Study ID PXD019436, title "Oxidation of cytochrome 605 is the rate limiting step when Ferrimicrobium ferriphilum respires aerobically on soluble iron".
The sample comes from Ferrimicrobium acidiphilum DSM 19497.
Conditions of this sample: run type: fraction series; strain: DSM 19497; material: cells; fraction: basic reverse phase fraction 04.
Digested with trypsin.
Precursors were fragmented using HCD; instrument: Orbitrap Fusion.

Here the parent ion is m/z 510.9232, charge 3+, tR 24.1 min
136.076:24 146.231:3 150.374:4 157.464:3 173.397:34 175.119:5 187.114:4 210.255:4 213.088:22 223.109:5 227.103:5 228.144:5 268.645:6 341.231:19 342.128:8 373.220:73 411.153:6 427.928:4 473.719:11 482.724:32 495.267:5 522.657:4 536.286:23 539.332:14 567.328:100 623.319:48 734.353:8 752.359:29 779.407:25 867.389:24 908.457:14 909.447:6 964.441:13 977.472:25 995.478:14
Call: ARIPEPDESYPTR - firm
PTMs: none
Elemental formula: C66H103N19O23
Monoisotopic mass: 1529.7474 Da
Explained intensity: 88%
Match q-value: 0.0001
From protein: Protease 2 (ptrB, A0A0D8FYJ7)
Observed mass: 1529.748 Da
Residues whose order the peaks leave open: A1-R2, P4-E5, P11-T12
Peak annotations:
  175.119 y_1 +R
  373.220 y_3 +PT
  187.114 y_3^2
  536.286 y_4 +Y
  268.645 y_4^2
  623.319 y_5 +S
  752.359 y_6 +E
  867.389 y_7 +D
  964.441 y_8 +P
  482.724 y_8^2
  228.144 b_2 +AR
  341.231 b_3 +I
  567.328 b_5 +PE
  779.407 b_7 +PD
  908.457 b_8 +E
  995.478 b_9 +S
  734.353 y_6-18
  473.719 y_8-18^2
  977.472 b_9-18
  539.332 a_5
  213.088 internal-PD
  227.103 internal-PE
  342.128 internal-EPD
  136.076 Y immonium